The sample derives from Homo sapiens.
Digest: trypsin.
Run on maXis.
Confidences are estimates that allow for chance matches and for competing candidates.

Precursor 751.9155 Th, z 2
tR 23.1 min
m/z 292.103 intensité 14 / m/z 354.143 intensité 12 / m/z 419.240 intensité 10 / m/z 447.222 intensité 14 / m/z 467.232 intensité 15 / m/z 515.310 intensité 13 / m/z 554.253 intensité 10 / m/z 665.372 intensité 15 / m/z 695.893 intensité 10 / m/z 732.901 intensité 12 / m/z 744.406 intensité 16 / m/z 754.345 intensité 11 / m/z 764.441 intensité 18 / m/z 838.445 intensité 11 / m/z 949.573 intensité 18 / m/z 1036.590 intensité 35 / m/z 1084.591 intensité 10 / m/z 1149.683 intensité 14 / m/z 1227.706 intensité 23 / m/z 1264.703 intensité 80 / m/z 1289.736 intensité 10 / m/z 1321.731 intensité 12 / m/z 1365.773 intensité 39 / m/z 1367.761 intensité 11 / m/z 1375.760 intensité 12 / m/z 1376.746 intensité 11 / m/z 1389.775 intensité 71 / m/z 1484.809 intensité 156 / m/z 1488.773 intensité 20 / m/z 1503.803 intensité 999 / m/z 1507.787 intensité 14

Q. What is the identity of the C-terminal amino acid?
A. Arginine, i.e. R.

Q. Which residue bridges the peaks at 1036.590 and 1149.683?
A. The match is leucine or isoleucine (L/I): gap 113.093, residue mass 113.084.

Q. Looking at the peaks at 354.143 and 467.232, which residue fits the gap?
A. The two peaks differ by 113.089; this matches leucine or isoleucine (L/I), residue mass 113.084.

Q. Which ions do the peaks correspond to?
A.
419.240: y3
665.372: y5
764.441: y6
949.573: y8
1036.590: y9
1149.683: y10
1264.703: y11
1365.773: y12
354.143: b3
467.232: b4
554.253: b5
838.445: b8
1084.591: b10

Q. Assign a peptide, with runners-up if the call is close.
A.
#1 HTDLSGKVFVFPR, probability 90%

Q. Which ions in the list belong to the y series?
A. y3, y5, y6, y8, y9, y10, y11 and y12.